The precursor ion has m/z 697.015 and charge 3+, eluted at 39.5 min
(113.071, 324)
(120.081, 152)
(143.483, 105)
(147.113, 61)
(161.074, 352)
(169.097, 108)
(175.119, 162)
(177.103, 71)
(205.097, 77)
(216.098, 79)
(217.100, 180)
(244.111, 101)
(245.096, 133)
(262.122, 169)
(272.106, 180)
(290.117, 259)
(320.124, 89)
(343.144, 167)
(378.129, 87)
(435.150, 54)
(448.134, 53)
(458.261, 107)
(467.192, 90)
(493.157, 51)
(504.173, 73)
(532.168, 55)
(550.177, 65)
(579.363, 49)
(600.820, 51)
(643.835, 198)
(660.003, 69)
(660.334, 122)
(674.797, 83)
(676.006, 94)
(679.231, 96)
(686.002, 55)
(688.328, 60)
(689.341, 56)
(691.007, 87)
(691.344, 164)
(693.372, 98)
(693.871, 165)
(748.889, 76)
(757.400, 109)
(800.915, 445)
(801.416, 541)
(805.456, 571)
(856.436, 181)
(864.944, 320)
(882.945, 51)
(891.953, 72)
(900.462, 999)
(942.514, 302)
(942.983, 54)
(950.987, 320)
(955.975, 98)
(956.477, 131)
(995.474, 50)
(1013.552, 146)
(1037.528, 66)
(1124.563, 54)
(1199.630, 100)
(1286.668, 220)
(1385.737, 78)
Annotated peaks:
a1	161.074
y1	175.119
int(QS)	216.098
a2	262.122
b2-H2O	272.106
b2	290.117
b3-H2O	343.144
y4	579.363
y10²⁺	643.835
precursor-H2O³⁺	691.007
precursor-NH3³⁺	691.344
y11²⁺	693.372
y12-NH3²⁺	748.889
y12²⁺	757.400
y13²⁺	800.915
y13²⁺ isotope	801.416
y6	805.456
y14-NH3²⁺	856.436
y14²⁺	864.944
y15-NH3²⁺	891.953
y15²⁺	900.462
y7	942.514
y16²⁺	950.987
y8	1013.552
y9	1199.630
y10	1286.668
y11	1385.737
Proposed sequence: [Carbamidomethyl]-MTAQSQVSWAHPEYIKR
Reliability: 80%
Runners-up: M[Carbamidomethyl]TAQSQVSWAHPEYIKR, probability 5%

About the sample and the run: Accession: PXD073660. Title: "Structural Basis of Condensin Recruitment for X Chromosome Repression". The sample was prepared from Caenorhabditis elegans. Conditions of this sample: treatment: BS3 cross-linking; dose: 0.5 mM BS3; extract: in-gel trypsin digest of cross-linked bands. Digested with trypsin. Run on Orbitrap Ascend.